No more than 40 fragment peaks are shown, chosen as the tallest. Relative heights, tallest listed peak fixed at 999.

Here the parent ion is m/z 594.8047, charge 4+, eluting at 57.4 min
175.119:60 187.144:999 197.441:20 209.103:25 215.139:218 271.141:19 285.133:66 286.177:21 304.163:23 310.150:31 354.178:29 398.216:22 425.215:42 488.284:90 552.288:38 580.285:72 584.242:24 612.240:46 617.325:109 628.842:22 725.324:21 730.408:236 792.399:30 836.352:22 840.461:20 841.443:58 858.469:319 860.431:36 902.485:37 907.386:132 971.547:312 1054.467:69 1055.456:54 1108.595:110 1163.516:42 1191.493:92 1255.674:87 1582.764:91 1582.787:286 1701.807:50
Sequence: TLAAQTAHPDDFHLQLEALER - 0.99
PTMs: none
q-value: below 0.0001
Protein: Rap-GAP domain-containing protein (SMACR_04481, A0A8S8ZYB2)
Residues: 47-67
Observed mass: 2375.190 Da
Residues the ladder does not order: T1-L2, A4-A7, P9-D11, F12-H13, A18-L19
What each peak is:
175.119  y1
187.144  a2
209.103  int. AH
215.139  b2
271.141  int. AAQ
285.133  int. FH
286.177  b3
304.163  y2
310.150  int. TAH
488.284  y4
612.240  int. PDDFH
617.325  y5
725.324  int. PDDFHL
730.408  y6
840.461  y7-H2O
841.443  y7-NH3
858.469  y7
860.431  y14++
971.547  y8
1255.674  y10
1582.787  y13

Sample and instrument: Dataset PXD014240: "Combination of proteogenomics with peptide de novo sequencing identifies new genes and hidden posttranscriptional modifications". Sample origin: Sordaria macrospora. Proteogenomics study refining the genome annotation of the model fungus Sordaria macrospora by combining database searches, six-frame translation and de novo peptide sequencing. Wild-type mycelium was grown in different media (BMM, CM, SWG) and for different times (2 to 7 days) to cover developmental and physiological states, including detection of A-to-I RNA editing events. Sample conditions: strain: R19027 (wild type); genotype: wild type; genome: PRJNA391581; material: mycelium; time: 7 days; medium: BMM liquid medium; method: trypsin digestion, pH 8. Protein digestion was performed with trypsin.